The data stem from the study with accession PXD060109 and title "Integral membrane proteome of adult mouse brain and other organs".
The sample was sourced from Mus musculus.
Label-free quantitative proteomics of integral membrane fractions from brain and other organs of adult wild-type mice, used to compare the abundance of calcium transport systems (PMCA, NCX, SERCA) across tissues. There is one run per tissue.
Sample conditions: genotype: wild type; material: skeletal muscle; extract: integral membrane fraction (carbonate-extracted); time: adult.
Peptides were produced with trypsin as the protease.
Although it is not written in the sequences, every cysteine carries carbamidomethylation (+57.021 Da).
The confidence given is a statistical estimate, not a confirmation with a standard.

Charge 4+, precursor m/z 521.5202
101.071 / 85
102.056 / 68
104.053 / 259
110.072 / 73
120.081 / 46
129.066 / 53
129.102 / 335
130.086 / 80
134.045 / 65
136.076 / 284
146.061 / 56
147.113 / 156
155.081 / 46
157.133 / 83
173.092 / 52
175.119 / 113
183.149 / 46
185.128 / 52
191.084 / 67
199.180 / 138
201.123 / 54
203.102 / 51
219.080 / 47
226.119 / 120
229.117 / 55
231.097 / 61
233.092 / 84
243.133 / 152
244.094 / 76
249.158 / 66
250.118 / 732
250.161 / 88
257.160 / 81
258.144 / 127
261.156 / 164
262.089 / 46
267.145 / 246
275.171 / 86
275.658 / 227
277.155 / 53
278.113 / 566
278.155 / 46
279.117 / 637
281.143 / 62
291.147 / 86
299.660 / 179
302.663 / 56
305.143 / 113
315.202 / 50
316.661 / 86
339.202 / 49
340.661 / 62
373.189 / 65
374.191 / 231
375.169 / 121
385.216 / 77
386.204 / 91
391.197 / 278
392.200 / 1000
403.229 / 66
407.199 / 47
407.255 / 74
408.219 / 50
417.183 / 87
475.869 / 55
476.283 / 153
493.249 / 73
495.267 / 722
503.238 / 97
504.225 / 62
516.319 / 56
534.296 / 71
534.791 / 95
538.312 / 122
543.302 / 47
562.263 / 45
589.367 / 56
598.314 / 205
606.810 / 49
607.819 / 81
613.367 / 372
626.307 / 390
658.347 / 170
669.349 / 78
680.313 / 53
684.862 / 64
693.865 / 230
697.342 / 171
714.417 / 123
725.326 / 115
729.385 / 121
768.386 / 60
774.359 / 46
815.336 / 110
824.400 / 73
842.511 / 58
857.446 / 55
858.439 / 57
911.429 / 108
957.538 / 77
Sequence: IRD[-18.0106]QMAATEQDKTPLQQK - 85%
Modified residues: dehydration on D3 | Share of listed intensity explained: 38% | Protein: Sarcoplasmic/endoplasmic reticulum calcium ATPase 1 (Atp2a1, Q8R429) | Measured neutral mass: 2082.052 Da
Peak assignments:
  101.07 Q immonium
  102.06 E immonium
  104.05 M immonium
  129.10 y1-H2O+
  130.09 y1-NH3+
  147.11 y1+
  257.16 y2-H2O+
  258.14 y2-NH3+
  275.17 y2+
  305.14 b5-NH3++
  339.20 int. PLQ
  340.66 b6-NH3++
  375.17 int. MAAT
  385.22 y3-H2O+
  386.20 y3-NH3+
  403.23 y3+
  493.25 y17++++
  495.27 b4+
  516.32 y4+
  534.30 y9-H2O++
  534.79 y9-NH3++
  543.30 y9++
  598.31 a5+
  607.82 y10++
  613.37 y5+
  626.31 b5+
  658.35 y11++
  669.35 a6+
  680.31 b6-NH3+
  684.86 y12-H2O++
  693.87 y12++
  697.34 b6+
  714.42 y6+
  729.39 y13++
  768.39 b7+
  842.51 y7+
  957.54 y8+